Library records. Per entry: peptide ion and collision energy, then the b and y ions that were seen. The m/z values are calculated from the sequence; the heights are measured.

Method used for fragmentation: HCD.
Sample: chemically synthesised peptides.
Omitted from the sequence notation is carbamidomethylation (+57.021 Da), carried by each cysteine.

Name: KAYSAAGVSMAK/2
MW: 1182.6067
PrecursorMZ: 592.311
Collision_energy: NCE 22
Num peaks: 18
147.113 3 y1
200.139 5 b2
218.150 2 y2
363.203 2 b3
436.222 2 y4
450.235 2 b4
483.739 1 b10^2+
521.272 2 b5
592.309 999 b6
592.312 999 y6
663.349 4 y7
734.387 3 y8
748.399 2 b8
821.419 5 y9
966.471 3 b10
984.482 10 y10
1037.508 4 b11
1055.519 12 y11

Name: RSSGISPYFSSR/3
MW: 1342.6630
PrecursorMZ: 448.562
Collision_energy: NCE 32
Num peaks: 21
175.119 138 y1
244.140 8 b2
248.629 20 y4^2+
251.143 7 b5^2+
262.151 51 y2
294.659 94 b6^2+
331.172 31 b3
343.185 29 b7^2+
349.183 315 y3
378.687 275 y6^2+
388.194 488 b4
422.203 21 y7^2+
496.251 999 y4
498.251 24 b9^2+
501.278 591 b5
588.310 635 b6
659.315 640 y5
685.363 12 b7
756.367 553 y6
843.400 60 y7
848.426 74 b8

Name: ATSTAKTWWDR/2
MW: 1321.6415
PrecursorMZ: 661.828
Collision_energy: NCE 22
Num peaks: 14
173.092 91 b2
175.119 610 y1
432.209 220 b5
476.225 117 y3
532.270 243 y8^2+
560.304 105 b6
575.786 999 y9^2+
626.309 349 y10^2+
763.352 844 y5
891.447 766 y6
962.484 282 y7
1063.532 77 y8
1148.537 532 b10
1150.564 102 y9

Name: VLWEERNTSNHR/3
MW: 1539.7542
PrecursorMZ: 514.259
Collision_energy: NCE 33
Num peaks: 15
175.119 60 y1
213.160 58 b2
307.654 1 y5^2+
312.178 9 y2
399.239 3 b3
426.221 8 y3
442.726 32 y7^2+
507.247 125 y8^2+
513.253 13 y4
571.768 178 y9^2+
614.300 7 y5
615.299 4 b10^2+
664.808 999 y10^2+
721.350 246 y11^2+
728.343 14 y6

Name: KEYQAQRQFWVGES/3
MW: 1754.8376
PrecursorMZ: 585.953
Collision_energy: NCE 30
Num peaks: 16
106.050 526 y1
235.092 67 y2
258.145 29 b2
292.114 94 y3
391.182 55 y4
516.765 85 b8^2+
549.267 44 b4
590.299 580 b9^2+
620.304 45 b5
683.339 999 b10^2+
732.873 598 b11^2+
748.362 40 b6
761.383 604 b12^2+
825.905 302 b13^2+
1179.591 50 b9
1365.670 30 b10

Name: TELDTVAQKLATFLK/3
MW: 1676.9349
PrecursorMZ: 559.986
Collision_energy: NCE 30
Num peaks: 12
147.113 158 y1
231.098 402 b2
407.265 55 y3
579.350 54 y5
610.374 144 y11^2+
667.888 325 y12^2+
692.434 74 y6
724.430 999 y13^2+
788.951 130 y14^2+
820.529 60 y7
948.588 89 y8
1019.625 91 y9

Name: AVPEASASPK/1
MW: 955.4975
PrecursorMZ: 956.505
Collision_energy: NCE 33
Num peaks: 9
244.166 208 y2
331.198 330 y3
402.235 127 y4
489.267 136 y5
555.277 89 b6
560.304 153 y6
626.314 77 b7
713.346 119 b8
786.399 999 y8

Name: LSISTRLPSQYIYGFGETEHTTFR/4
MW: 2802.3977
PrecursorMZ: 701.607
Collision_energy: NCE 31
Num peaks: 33
175.119 193 y1
201.123 494 b2
314.207 35 b3
322.187 41 y2
331.174 41 y5^2+
423.235 116 y3
446.220 54 y7^2+
524.283 265 y4
539.252 241 y9^2+
542.311 80 b10^2+
612.786 232 y10^2+
623.843 147 b11^2+
641.297 662 y11^2+
658.388 106 b6
661.342 211 y5
722.828 999 y12^2+
761.917 50 b13^2+
771.472 113 b7
779.370 173 y13^2+
790.384 160 y6
801.729 53 y20^3+
830.740 345 y21^3+
868.434 232 y22^3+
891.432 265 y7
897.445 182 y23^3+
955.557 48 b9
1020.474 93 y8
1077.496 276 y9
1083.616 136 b10
1224.564 59 y10
1246.679 150 b11
1281.586 248 y11
1444.649 163 y12

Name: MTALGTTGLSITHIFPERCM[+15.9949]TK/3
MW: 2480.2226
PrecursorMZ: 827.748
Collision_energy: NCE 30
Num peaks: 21
147.113 59 y1
233.095 273 b2
304.133 441 b3
395.196 25 y3
417.217 75 b4
718.345 92 y11^2+
774.887 38 y12^2+
818.403 151 y13^2+
874.945 50 y14^2+
903.456 290 y15^2+
937.423 201 y7
953.979 310 y16^2+
1004.503 270 y17^2+
1033.014 999 y18^2+
1084.491 250 y8
1089.556 290 y19^2+
1125.074 265 y20^2+
1175.598 74 y21^2+
1197.575 90 y9
1334.634 48 y10
1435.682 82 y11

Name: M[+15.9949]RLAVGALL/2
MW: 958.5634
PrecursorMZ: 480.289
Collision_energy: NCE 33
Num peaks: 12
132.102 191 y1
245.186 165 y2
294.170 11 b5^2+
304.144 8 b2
322.681 61 b6^2+
358.200 25 b7^2+
417.228 7 b3
488.265 49 b4
587.333 52 b5
644.355 330 b6
715.392 999 b7
828.476 202 b8

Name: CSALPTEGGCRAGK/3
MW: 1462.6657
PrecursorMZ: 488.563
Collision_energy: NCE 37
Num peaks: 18
147.113 463 y1
204.134 100 y2
248.070 328 b2
275.171 63 y3
319.107 887 b3
353.177 88 y7^2+
431.272 61 y4
432.191 282 b4
468.222 263 y9^2+
516.748 842 y10^2+
573.290 66 y11^2+
591.303 67 y5
648.325 316 y6
705.346 999 y7
834.389 835 y8
873.377 66 b9
935.436 769 y9
1032.489 437 y10

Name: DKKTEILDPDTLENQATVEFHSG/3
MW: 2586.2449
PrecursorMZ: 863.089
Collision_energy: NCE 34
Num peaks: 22
163.071 56 y2
244.129 206 b2
300.130 999 y3
372.224 178 b3
447.199 528 y4
472.258 214 b8^2+
473.272 108 b4
576.241 516 y5
578.298 94 b10^2+
602.314 254 b5
628.822 135 b11^2+
675.310 270 y6
715.398 340 b6
749.885 72 b13^2+
776.357 475 y7
806.907 111 b14^2+
828.483 338 b7
847.394 549 y8
943.509 706 b8
975.453 125 y9
1218.539 120 y11
1256.637 105 b11